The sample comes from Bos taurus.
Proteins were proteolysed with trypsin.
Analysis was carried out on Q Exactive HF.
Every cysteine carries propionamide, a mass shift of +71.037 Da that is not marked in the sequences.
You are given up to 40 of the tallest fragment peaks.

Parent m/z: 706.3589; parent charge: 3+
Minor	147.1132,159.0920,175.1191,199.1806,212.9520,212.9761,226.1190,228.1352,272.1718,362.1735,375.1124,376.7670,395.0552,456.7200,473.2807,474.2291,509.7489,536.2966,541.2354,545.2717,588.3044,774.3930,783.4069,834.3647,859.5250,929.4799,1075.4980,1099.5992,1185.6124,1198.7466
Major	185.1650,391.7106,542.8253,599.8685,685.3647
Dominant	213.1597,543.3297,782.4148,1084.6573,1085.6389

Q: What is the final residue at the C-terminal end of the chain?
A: Arginine (R)

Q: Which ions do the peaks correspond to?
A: y1 +R = 175.12 | y4 +GIQ = 473.28 | y5 +D = 588.30 | y6 +P = 685.36 | y7 +P = 782.41 | y7^2 = 391.71 | y8 +F = 929.48 | y10 +GL = 1099.60 | b3 +TLM(ox) = 362.17 | b8 = 834.36 | b11 +LAG = 1075.50

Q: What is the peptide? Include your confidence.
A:
#1 TLM(ox)SAEANLAGLFPPDGIQR	0.99

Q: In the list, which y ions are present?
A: y1, y4, y5, y6, y7, y8 and y10.